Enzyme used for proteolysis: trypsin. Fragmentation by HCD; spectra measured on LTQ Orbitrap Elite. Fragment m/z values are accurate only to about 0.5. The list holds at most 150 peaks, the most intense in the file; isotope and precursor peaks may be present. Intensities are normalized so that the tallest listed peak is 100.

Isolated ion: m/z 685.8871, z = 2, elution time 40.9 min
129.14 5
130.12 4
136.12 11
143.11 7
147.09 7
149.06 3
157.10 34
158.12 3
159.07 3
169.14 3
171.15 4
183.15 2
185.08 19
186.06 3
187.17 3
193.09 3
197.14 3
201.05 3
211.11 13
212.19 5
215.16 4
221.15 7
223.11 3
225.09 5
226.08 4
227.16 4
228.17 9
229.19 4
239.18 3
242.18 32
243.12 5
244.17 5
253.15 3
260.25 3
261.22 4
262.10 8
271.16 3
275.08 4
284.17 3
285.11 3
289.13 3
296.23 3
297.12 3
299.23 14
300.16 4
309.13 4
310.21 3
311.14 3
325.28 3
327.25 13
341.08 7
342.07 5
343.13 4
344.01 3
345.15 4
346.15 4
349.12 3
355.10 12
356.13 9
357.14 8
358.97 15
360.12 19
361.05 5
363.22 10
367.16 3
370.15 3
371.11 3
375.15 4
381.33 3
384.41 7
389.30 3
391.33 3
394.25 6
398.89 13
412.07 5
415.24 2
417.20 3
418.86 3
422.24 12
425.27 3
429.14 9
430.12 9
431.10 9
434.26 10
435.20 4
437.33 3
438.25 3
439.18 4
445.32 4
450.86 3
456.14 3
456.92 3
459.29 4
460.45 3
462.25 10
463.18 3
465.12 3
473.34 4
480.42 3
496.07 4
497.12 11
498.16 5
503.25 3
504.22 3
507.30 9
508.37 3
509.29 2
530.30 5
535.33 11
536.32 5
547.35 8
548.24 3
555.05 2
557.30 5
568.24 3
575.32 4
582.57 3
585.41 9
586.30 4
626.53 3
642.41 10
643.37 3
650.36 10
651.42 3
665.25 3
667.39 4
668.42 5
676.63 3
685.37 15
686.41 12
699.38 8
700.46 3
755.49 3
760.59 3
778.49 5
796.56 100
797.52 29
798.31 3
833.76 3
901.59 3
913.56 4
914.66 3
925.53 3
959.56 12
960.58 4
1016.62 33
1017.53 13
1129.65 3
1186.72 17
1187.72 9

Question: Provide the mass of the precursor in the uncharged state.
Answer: Using (m/z − 1.00728) × 2, the mass is 1369.760 Da.

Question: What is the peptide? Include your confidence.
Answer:
* AIGLGYPGGPLIDK (high, 99%)

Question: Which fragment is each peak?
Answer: y1 at 147.09 | y2 at 262.10 | y5 at 585.41 | y6 at 642.41 | y8 at 796.56 | y8++ at 398.89 | y9 at 959.56 | y10 at 1016.62 | y11 at 1129.65 | y12 at 1186.72 | y13++ at 650.36 | b2 at 185.08 | b3 at 242.18 | b6 at 575.32 | y1-H2O at 129.14 | y8-H2O at 778.49 | b5-H2O at 394.25 | b6-H2O at 557.30 | a2 at 157.10 | a4 at 327.25 | a6 at 547.35 | Imm-Y at 136.12 | y5 M+1 at 586.30 | y6 M+1 at 643.37 | y8 M+1 at 797.52 | y9 M+1 at 960.58 | y10 M+1 at 1017.53 | y12 M+1 at 1187.72

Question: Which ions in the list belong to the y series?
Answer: y1, y2, y5, y6, y8, y9, y10, y11, y12 and y13.